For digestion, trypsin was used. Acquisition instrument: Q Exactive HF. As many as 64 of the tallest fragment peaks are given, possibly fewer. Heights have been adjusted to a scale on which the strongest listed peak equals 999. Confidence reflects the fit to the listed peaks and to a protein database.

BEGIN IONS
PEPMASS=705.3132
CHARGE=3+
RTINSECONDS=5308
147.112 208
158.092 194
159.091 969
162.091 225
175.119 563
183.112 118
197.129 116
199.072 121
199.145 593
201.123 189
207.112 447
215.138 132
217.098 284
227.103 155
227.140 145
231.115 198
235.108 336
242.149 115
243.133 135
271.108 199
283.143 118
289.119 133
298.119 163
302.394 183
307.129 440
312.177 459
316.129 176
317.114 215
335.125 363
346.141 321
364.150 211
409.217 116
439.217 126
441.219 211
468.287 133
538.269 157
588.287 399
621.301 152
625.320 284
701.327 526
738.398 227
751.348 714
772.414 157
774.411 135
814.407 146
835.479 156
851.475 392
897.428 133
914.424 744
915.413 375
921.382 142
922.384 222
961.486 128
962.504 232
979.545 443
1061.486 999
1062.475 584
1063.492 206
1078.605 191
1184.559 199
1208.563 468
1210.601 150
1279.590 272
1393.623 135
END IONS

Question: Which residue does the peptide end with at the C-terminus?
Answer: Arginine [R].

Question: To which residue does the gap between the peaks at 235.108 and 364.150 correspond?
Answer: With a residue mass of 129.043, glutamate (E) matches the gap of 129.042.

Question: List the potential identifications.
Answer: FSEWGNNAFFYYFEHR, probability 0.99

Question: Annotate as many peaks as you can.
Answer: 175.12 = y1; 312.18 = y2; 441.22 = y3; 588.29 = y4; 751.35 = y5; 914.42 = y6; 1061.49 = y7; 1208.56 = y8; 1279.59 = y9; 1393.62 = y10; 235.11 = b2; 364.15 = b3; 158.09 = y1-NH3; 217.10 = b2-H2O; 346.14 = b3-H2O; 207.11 = a2; 298.12 = EW-H2O internal; 316.13 = EW internal; 159.09 = imm W

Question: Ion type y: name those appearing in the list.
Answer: y1, y2, y3, y4, y5, y6, y7, y8, y9 and y10.

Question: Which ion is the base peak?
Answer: m/z 1061.486 is labelled y7, which refers to the last 7 residues (FYYFEHR), charge 1+.

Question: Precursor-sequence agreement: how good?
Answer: The mass error is +2.8 ppm, as the calculated m/z is 705.3112.

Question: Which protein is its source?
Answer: Cholinesterase (BCHE, P06276), residues 437 to 452.